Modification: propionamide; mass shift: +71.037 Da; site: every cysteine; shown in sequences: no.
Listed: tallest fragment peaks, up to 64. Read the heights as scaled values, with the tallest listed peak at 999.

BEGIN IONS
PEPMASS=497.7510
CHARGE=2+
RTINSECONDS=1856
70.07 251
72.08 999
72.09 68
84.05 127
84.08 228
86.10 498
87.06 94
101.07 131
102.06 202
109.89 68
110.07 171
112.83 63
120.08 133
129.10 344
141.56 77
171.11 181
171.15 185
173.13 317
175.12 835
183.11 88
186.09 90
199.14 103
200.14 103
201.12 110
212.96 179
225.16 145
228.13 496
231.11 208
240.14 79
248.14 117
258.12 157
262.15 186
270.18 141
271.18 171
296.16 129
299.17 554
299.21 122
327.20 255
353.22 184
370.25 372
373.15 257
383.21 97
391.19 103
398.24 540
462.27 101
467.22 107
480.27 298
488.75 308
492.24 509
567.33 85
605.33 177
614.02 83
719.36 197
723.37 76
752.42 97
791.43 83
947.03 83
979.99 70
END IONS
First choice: QFNITESR
Confidence: secure, 99%
Formula: C42H67N13O15
Mass error: -0.5 ppm
Intensity explained: 33%
Bond coverage: 6 of 7
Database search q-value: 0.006
Stretches of unproven order: Q1-F2
Labelled peaks: y1 = 175.12, y2 = 262.15, y3 = 391.19, y4 = 492.24, y5 = 605.33, y6 = 719.36, b2-H2O = 258.12, b3-NH3 = 373.15, a1 = 101.07, a2 = 248.14, precursor-H2O++ = 488.75, immonium E-H2O = 84.05, immonium L/I = 86.10, immonium N = 87.06, immonium E = 102.06, immonium F = 120.08

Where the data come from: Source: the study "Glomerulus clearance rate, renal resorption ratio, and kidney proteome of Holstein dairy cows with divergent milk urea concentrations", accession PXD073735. The sample under study is from Bos taurus. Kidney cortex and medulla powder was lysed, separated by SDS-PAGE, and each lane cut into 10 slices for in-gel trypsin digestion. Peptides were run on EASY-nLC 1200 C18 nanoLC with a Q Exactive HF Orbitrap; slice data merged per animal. Peptides were generated by digestion with trypsin. Acquisition was done on Q Exactive HF.